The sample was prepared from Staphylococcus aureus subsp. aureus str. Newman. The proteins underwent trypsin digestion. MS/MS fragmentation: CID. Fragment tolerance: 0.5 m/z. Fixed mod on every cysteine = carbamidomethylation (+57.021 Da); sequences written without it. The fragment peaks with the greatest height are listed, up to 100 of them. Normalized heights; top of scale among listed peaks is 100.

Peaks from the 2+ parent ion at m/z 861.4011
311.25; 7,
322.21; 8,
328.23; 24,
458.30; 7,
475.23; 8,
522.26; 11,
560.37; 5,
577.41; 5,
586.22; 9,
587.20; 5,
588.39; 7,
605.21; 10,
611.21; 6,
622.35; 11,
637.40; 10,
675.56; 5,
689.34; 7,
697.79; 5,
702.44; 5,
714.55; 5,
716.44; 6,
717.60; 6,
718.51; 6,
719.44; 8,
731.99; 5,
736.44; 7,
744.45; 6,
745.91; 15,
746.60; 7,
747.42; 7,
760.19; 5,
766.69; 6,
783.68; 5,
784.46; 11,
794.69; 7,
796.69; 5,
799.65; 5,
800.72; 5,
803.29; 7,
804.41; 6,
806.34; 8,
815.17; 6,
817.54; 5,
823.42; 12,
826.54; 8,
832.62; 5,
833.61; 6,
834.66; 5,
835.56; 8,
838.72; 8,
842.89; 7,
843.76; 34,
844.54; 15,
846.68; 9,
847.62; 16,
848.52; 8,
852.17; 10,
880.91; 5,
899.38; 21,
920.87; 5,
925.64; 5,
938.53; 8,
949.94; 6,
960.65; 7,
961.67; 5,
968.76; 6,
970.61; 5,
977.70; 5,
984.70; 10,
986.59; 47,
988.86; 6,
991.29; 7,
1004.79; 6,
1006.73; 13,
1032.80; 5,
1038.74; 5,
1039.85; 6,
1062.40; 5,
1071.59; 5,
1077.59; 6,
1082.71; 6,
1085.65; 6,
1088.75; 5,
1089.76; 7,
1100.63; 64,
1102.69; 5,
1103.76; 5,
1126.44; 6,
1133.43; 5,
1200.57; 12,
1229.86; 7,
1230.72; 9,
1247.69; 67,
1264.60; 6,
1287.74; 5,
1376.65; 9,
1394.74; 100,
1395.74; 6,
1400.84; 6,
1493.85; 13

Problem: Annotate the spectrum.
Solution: 311.25 = b3-NH3; 322.21 = y2; 328.23 = b3; 458.30 = b4-NH3; 475.23 = b4; 522.26 = y4; 605.21 = b5-NH3; 622.35 = b5; 637.40 = y5; 719.44 = b6-NH3; 736.44 = b6; 747.42 = y12++; 784.46 = y6; 806.34 = b7-NH3; 823.42 = b7; 899.38 = y7; 938.53 = b8; 986.59 = y8; 1085.65 = b9; 1100.63 = y9; 1200.57 = b10; 1247.69 = y10; 1287.74 = b11; 1376.65 = y11-H2O; 1394.74 = y11; 1395.74 = y11 13C; 1493.85 = y12

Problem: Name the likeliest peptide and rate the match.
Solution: NNVFFNSDFDSIFR (firm)

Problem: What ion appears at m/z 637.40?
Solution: m/z 637.40 is y5: the last 5 residues (DSIFR), charge 1+.